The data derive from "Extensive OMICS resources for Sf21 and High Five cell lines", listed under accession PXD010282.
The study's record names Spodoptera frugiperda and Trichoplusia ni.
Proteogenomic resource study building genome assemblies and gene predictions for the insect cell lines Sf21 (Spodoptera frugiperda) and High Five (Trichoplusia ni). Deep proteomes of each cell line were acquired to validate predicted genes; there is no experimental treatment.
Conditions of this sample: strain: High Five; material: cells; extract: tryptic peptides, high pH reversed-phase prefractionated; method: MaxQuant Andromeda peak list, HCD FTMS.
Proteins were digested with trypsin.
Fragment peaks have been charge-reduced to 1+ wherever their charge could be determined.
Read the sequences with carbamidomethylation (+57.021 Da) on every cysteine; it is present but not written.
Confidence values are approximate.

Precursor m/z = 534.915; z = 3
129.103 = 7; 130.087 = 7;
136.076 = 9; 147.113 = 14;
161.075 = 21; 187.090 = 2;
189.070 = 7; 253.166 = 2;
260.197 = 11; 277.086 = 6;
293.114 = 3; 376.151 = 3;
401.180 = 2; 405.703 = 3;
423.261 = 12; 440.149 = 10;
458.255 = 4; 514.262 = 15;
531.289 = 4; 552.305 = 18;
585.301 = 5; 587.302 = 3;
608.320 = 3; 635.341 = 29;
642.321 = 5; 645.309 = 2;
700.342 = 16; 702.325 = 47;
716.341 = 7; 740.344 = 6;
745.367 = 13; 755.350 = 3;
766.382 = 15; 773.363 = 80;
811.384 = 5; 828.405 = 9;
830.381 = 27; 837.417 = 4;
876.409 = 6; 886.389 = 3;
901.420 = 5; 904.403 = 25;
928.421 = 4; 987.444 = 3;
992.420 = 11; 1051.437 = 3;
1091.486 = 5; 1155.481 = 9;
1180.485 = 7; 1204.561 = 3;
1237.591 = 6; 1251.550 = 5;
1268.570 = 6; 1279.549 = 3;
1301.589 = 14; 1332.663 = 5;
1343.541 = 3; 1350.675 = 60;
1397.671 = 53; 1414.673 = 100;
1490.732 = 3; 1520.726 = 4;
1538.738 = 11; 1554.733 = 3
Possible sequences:
1. GMLREDAMM[+15.9949]EYLK [98%]
Formula: C67H111N17O22S3 | Theoretical neutral mass: 1601.7252 Da | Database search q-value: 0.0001 | Neutral mass: 1601.723 Da | Order not fixed by the main ion series: G1-M2
Fragment matches: y1-H2O 129.10, y1-NH3 130.09, Imm-Y 136.08, y1 147.11, a2 161.08, b2 189.07, y2 260.20, int. M[+15.9949]E 277.09, int. EY 293.11, int. RED 401.18, y3 423.26, int. M[+15.9949]EY 440.15, b4 458.26, int. LRED 514.26, y4 552.31, b5 587.30, y5-CH4SO 635.34, b6 702.33, a7 745.37, b7-H2O 755.35, y6-CH4SO 766.38, b7 773.36, y6 830.38, y7-CH4SO 837.42, a8 876.41, b8-H2O 886.39, y7 901.42, b8 904.40, b9-CH4SO 987.44, b9 1051.44, b10 1180.49, y10-CH4SO 1237.59, b11-CH4SO 1279.55, y10 1301.59, b11 1343.54, y11-CH4SO 1350.68, y11 1414.67